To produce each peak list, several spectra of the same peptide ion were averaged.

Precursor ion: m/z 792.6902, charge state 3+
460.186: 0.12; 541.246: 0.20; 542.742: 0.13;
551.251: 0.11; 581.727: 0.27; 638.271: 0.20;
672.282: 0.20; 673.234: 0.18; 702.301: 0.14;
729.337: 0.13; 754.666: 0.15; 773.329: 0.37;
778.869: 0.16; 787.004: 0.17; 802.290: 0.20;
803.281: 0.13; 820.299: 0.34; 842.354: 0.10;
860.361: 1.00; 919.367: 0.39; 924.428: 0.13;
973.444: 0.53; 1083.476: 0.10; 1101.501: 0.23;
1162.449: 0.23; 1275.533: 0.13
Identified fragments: y7+ (860.36); y8+ (973.44); b9+ (919.37); y6+ (773.33); b8+ (820.30); b11+ (1162.45); y9+ (1101.50); y5+ (672.28); y4+ (541.25); b8-H2O+ (802.29); b7+ (673.23); precursor-NH3+++ (787.00); y13++ (778.87); y20+++ (754.67); y16++ (924.43); y12++ (729.34); b8-NH3+ (803.28); b12+ (1275.53); y9-NH3++ (542.74); y9++ (551.25); y7-H2O+ (842.35)
Interpretation: NPDDSGSFVQDLQISTMFTHH 0.70; or PNDDSGSFVQDLQISTMFTHH 0.30

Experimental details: Origin (species): Zea mays. Method used for fragmentation: CID.